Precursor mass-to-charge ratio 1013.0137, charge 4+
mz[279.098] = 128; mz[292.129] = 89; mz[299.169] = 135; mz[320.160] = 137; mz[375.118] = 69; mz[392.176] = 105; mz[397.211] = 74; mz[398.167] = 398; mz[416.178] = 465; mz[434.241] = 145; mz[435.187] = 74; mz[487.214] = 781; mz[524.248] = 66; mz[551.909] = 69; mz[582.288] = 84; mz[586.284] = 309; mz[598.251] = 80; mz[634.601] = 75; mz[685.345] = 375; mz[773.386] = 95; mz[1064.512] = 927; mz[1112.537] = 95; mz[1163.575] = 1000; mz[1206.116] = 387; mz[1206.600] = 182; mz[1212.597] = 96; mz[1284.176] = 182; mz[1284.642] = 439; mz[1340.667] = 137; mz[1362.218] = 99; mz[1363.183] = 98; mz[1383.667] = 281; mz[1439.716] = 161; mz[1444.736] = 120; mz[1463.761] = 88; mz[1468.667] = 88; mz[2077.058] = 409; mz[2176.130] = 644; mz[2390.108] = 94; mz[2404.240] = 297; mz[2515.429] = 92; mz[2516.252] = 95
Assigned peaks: y3 +TWK (434.241) | y18 (2077.058) | y19 +V (2176.130) | y21 +DI (2404.240) | y22 2+ +Y (1284.176) | y24 2+ +GV (1362.218) | b7 (773.386) | b9 +YQ (1064.512) | b10 +V (1163.575) | b10 2+ (582.288) | b12 +YG (1383.667) | b9-NH3 2+ (524.248) | b23-H2O 2+ (1284.642) | internal-YD (279.098) | internal-YQ (292.129) | internal-VAQ (299.169) | internal-VYG (320.160) | internal-GVYD (435.187)
Peptide call: MEGVKEVYQVYGVYDIVAQVEADAMEKVKETITWK
P(correct): 90%
PTMs: none; Chemical formula: C183H286N42O57S2; Monoisotopic mass: 4048.0213 Da; Matched intensity: 54%; Bond coverage: 10 of 34; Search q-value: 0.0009; Precursor neutral mass: 4048.026 Da; Order taken from the database: M1-V7, Y8-Q9, D15-I16, A18-I32, T33-K35

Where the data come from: The sample analysed here came from Nitrososphaera viennensis EN76. Recorded for this sample: strain: EN76; material: cells; treatment: copper limitation (TETA chelator); time: 13 days; extract: TRIzol protein extract. Digestion: trypsin. Acquired on Q Exactive Plus. Fragment peaks have been charge-reduced to 1+ wherever their charge could be determined.